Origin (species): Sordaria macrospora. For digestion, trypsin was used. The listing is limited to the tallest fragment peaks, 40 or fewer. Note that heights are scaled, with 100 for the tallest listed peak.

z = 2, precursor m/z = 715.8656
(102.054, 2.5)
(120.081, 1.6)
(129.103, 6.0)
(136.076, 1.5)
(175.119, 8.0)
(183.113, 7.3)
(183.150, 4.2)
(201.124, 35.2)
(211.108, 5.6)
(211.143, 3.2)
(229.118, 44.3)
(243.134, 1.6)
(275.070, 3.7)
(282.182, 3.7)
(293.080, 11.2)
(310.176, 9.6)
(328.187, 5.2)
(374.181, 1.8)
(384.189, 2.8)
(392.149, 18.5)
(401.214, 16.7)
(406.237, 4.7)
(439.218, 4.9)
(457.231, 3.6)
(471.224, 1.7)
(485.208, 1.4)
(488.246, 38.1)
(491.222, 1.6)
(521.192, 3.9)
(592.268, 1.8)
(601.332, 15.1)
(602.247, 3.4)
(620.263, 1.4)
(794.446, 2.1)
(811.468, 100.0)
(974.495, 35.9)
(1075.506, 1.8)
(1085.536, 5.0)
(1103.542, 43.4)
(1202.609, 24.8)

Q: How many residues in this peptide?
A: Length: 12 residues.

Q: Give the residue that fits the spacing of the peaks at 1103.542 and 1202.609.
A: The gap is 99.067, which matches valine (V), residue mass 99.068.

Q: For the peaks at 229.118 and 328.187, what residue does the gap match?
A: A difference of 99.069 is observed; it matches valine (V), residue mass 99.068.

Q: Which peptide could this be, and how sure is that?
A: EVVEM[+31.9898]PLLSPER
Match probability: 0.90

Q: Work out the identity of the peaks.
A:
102.054: a1
175.119: y1
183.150: internal-PL-CO
201.124: a2
211.108: b2-H2O
211.143: internal-PL
229.118: b2
275.070: internal-EM[+31.9898]-H2O
293.080: internal-EM[+31.9898]
310.176: b3-H2O
328.187: b3
384.189: y3-NH3
392.149: internal-VEM[+31.9898]
401.214: y3
406.237: y7²⁺
439.218: b4-H2O
457.231: b4
471.224: y4-NH3
488.246: y4
592.268: a5
601.332: y5
602.247: b5-H2O
620.263: b5
794.446: y7-NH3
811.468: y7
974.495: y8
1085.536: y9-H2O
1103.542: y9
1202.609: y10

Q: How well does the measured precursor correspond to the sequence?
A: The calculated m/z is 715.8634, so the error is +3.0 ppm.